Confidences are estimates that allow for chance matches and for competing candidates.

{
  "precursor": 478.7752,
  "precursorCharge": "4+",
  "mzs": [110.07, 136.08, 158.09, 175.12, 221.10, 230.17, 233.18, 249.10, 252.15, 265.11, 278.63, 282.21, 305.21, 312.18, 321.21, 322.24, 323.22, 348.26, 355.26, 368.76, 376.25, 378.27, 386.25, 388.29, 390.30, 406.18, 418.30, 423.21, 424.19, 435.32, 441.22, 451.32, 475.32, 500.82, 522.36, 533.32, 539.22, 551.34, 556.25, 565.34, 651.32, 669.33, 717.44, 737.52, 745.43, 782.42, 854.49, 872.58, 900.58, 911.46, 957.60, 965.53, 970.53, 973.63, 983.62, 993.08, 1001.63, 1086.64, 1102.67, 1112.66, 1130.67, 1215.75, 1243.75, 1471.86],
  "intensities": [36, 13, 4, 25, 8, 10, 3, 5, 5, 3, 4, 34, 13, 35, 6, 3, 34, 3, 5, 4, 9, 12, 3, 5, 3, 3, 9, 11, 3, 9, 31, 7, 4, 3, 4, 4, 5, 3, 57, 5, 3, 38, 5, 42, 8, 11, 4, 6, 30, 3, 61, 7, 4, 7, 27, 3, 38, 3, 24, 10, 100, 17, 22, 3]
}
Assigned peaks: y_1 +R = 175.12, y_2 +H = 312.18, y_3 +E = 441.22, y_4 +D = 556.25, y_4++ = 278.63, y_5 +L = 669.33, y_6 +L = 782.42, y_7 +E = 911.46, b_1 +[+304.2071]-K[+304.2071] = 737.52, b_2 +Y = 900.58, b_3 +T = 1001.63, b_4 +E = 1130.67, b_5 +L = 1243.75, b_7 +LD = 1471.86, y_1-NH3 = 158.09, y_3-H2O = 423.21, y_3-NH3 = 424.19, y_4-NH3 = 539.22, y_5-H2O = 651.32, b_3-H2O = 983.62, b_4-H2O = 1112.66, a_2 = 872.58, a_3 = 973.63, a_4 = 1102.67, H immonium = 110.07, Y immonium = 136.08, tag ion = 305.21
Top candidate: [+304.2071]-K[+304.2071]YTELLDEHR
Confidence in the match: secure, 99%
Calculated monoisotopic mass: 1911.0711 Da; Precursor mass error: +0.3 ppm; Share of listed intensity explained: 65%; Bond coverage: 9 of 9; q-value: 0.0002; Source protein: Beta-taxilin (Txlnb, Q8VBT1); Protein positions: 171-180; Species: Mus musculus; Neutral mass: 1911.072 Da; Stretches of unproven order: none

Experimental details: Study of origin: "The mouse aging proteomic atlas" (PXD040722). organism=Mus musculus. Sample details: strain: C57BL/6J; genotype: wild type; mixed in run: ages 6, 15, 24 and 30 months. The digesting enzyme was trypsin. The measurements were made on Orbitrap Fusion Lumos.